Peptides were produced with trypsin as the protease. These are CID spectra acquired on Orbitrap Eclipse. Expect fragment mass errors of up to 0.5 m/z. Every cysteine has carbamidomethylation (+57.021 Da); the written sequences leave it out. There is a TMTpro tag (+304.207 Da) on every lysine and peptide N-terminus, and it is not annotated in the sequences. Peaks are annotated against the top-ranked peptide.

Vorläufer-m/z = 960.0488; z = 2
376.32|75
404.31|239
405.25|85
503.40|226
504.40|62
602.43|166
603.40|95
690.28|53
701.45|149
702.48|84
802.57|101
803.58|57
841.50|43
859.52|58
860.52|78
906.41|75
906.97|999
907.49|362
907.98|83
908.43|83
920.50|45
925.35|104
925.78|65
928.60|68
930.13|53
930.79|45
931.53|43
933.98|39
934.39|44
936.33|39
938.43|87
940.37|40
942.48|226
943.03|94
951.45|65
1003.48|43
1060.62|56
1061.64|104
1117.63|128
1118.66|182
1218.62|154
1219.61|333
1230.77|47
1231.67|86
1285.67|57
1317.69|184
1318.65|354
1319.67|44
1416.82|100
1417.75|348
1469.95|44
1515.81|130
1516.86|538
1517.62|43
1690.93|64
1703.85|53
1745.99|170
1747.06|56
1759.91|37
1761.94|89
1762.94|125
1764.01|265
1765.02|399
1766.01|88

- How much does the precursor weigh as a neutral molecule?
  1918.083 Da, i.e. (m/z − 1.00728) × 2.

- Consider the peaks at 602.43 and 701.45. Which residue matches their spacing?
  The gap comes to 99.02. The residue that fits is valine (V), residue mass 99.07.

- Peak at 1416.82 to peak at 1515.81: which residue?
  Peak-to-peak difference 98.99; matches valine (V), residue mass 99.07.

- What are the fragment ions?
  1003.48 -> y11+, 1218.62 -> y14+ +TGG, 1317.69 -> y15+ +V, 1416.82 -> y16+ +V, 1515.81 -> y17+ +V, 404.31 -> b1+ +V, 503.40 -> b2+ +V, 602.43 -> b3+ +V, 701.45 -> b4+ +V, 802.57 -> b5+ +T, 1230.77 -> b11+, 928.60 -> y10-H2O+, 376.32 -> a1+, 1117.63 -> b10+ or y13+, 405.25 -> b1+ iso1, 504.40 -> b2+ iso1, 702.48 -> b4+ iso1, 803.58 -> b5+ iso1

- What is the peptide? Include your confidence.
  VVVVTGGGSGIGAATVDR [99%]

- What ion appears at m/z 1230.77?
  m/z 1230.77 is labelled b11+, which refers to the first 11 residues (VVVVTGGGSGI), charge 1+.

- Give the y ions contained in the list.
  y11, y14, y15, y16 and y17.

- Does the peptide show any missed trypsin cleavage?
  Count: 0.